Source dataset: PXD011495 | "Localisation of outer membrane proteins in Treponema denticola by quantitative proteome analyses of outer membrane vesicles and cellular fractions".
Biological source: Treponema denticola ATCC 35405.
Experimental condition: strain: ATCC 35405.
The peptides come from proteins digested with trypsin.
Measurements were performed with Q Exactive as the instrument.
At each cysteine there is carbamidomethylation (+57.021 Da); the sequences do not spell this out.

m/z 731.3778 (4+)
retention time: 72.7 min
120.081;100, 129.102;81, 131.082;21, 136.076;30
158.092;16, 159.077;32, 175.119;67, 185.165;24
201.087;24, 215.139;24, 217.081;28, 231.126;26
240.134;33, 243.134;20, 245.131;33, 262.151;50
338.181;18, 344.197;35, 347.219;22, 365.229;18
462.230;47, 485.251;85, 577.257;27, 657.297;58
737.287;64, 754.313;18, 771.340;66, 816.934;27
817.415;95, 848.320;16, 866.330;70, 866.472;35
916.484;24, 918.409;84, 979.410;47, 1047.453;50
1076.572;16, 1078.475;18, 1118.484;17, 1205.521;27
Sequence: VKHPGSELEVGKEIEVIVIECDAESR
Probability: 0.90
Modified residues: only the fixed ones | Chemical formula: C125H208N34O44S | Share of listed intensity explained: 34% | Backbone bonds with an ion: 12 of 25 | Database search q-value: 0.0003 | Protein match: Cytidylate kinase (cmk, Q73KY7) | Position in protein: 653-678 | Taxon: Treponema denticola | Precursor neutral mass: 2921.482 Da
Peak labels: 175.119 is y1 | 262.151 is y2 | 462.230 is y4 | 577.257 is y5 | 737.287 is y6 | 866.330 is y7 | 979.410 is y8 | 1078.475 is y9 | 365.229 is b3 | 1076.572 is b10 | 816.934 is b15^2 | 866.472 is b16^2 | 158.092 is y1-NH3 | 848.320 is y7-H2O | 347.219 is b3-H2O